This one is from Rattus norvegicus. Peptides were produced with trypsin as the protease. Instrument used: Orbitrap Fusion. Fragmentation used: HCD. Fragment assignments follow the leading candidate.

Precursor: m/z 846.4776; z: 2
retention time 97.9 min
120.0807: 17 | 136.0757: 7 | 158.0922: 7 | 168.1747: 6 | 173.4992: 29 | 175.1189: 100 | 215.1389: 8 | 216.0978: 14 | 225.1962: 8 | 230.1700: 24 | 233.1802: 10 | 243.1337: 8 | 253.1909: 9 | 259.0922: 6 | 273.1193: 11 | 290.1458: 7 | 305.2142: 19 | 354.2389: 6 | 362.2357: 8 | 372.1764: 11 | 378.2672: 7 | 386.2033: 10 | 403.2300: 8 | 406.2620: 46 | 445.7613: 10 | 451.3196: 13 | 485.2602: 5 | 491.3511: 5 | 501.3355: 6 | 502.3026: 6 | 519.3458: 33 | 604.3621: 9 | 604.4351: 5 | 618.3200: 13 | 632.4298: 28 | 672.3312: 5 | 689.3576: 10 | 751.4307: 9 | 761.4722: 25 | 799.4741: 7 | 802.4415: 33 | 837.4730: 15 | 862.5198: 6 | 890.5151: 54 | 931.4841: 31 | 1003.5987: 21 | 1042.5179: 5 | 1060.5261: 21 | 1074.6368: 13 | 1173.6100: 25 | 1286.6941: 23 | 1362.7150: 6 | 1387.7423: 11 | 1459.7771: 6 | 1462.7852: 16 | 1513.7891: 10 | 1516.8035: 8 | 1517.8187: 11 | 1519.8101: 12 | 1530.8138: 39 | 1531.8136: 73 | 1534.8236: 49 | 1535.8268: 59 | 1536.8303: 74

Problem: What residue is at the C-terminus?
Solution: Arginine, written R.

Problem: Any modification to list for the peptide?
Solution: Yes. Present: a TMTpro tag on the N-terminus.

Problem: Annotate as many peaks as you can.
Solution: y1 +R 175.1189, y2 +D 290.1458, y3 +L 403.2300, y5 +SQ 618.3200, y6 +A 689.3576, y7 +L 802.4415, y8 +E 931.4841, y9 +E 1060.5261, y10 +L 1173.6100, y11 +L 1286.6941, b1 +[TMTpro]-T 406.2620, b2 +L 519.3458, b3 +L 632.4298, b4 +E 761.4722, b5 +E 890.5151, b6 +L 1003.5987, b7 +A 1074.6368, y1-NH3 158.0922, y2-NH3 273.1193, y3-NH3 386.2033, y6-NH3 672.3312, y9-H2O 1042.5179, b2-H2O 501.3355, a1 378.2672, a2 491.3511, a3 604.4351, a5 862.5198, parent-H2O++ 837.4730, int. LE-CO 215.1389, int. SQ 216.0978, int. LE 243.1337, int. EE 259.0922, int. LEE 372.1764, int. LLEE 485.2602, tag ion 305.2142

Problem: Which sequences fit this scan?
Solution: [TMTpro]-TLLEELASQLDR (confident, 99%)

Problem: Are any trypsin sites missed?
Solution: Missed sites: 0.

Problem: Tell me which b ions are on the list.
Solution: b1, b2, b3, b4, b5, b6 and b7.